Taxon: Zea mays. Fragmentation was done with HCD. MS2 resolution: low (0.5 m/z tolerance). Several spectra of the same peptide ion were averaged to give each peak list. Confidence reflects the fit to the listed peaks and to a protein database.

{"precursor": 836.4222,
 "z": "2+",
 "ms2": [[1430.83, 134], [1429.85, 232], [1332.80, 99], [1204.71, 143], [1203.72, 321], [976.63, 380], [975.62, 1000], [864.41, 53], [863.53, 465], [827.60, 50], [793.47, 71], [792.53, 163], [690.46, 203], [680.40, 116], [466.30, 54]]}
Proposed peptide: NAGPEDLIATEAMLAR (fairly confident, 90%)
PTMs: none | Explained intensity: 95%
Ions assigned: 680.40 = b7-NH3, 690.46 = y6, 792.53 = b8-H2O, 827.60 = precursor-H2O²⁺, 863.53 = b9-H2O, 975.62 = y9, 976.63 = y9 13C, 1203.72 = y11, 1204.71 = y11 13C, 1332.80 = y12, 1429.85 = y13, 1430.83 = y13 13C